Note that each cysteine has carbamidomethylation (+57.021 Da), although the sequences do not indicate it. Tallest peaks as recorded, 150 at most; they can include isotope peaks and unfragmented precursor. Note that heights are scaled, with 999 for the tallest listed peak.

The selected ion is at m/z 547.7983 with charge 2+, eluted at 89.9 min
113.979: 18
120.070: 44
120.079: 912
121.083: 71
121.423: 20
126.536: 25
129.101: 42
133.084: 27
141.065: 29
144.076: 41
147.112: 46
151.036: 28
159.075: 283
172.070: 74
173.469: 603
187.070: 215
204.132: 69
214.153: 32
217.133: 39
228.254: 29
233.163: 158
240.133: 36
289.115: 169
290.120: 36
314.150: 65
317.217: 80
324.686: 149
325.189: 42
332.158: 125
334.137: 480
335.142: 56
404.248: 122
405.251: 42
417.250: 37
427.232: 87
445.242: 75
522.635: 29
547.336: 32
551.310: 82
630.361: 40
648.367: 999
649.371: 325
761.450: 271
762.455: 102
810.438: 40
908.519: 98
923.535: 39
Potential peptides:
- DAFLPFSLGK [almost certain]
PTMs: none
Molecular formula: C53H79N11O14
Intensity explained: 74%
Bonds covered: 8 of 9
Neutral mass: 1093.582 Da
Stretches of unproven order: D1-A2
Annotated peaks:
m/z 648.367: y6
m/z 120.079: F immonium
m/z 334.137: b3
m/z 649.371: y6 iso1
m/z 159.075: a2
m/z 761.450: y7
m/z 187.070: b2
m/z 324.686: y6++
m/z 332.158: PFS internal
m/z 404.248: y4
m/z 762.455: y7 iso1
m/z 908.519: y8
m/z 551.310: y5
m/z 317.217: y3
m/z 445.242: LPFS internal
m/z 121.083: F immonium iso1
m/z 204.132: y2
m/z 314.150: PFS-H2O internal
m/z 335.142: b3 iso1
m/z 147.112: y1
m/z 325.189: y6++ iso1
m/z 129.101: y1-H2O
m/z 405.251: y4 iso1
m/z 630.361: y6-H2O

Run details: Biological source: Labeo rohita. The sample: material: intestine tissue; treatment: vehicle (PBS injection); time: 48 hours post infection. Proteolysis was carried out with trypsin. The instrument in this experiment was Orbitrap Fusion; ions were fragmented by HCD.